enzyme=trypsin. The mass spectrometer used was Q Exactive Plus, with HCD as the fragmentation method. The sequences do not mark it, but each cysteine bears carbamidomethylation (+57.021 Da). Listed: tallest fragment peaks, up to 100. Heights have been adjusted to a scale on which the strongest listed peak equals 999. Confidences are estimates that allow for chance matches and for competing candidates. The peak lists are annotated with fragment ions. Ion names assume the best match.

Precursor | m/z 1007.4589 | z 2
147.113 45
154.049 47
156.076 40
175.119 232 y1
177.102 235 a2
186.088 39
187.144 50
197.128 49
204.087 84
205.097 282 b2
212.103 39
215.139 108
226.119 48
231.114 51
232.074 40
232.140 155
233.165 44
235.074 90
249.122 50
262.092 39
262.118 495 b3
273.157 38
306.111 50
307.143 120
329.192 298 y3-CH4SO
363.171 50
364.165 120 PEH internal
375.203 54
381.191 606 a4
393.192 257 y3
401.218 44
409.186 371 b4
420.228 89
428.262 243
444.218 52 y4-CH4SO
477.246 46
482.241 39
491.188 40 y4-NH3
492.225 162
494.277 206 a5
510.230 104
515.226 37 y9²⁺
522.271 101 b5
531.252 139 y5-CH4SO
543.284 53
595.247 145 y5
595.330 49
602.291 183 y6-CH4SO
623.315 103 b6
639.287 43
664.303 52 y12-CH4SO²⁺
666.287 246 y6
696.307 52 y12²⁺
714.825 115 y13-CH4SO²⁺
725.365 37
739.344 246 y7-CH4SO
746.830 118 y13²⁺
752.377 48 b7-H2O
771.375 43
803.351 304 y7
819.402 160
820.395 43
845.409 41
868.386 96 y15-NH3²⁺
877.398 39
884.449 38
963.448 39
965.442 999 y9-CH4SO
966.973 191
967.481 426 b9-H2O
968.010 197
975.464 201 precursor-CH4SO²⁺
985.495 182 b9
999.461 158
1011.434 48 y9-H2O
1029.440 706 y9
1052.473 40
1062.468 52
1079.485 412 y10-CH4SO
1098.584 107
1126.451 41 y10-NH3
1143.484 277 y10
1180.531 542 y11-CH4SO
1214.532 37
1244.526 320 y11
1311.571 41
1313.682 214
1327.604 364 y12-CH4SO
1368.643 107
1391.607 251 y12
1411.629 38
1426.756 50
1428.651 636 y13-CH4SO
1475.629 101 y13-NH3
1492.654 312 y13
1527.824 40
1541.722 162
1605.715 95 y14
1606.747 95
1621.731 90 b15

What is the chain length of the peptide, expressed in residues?
18 residues.

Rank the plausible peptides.
GFGFITFTNPEHASDAM[Oxidation]R
Match confidence: very strong

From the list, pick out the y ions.
y1, y3, y5, y6, y7, y9, y10, y11, y12, y13 and y14.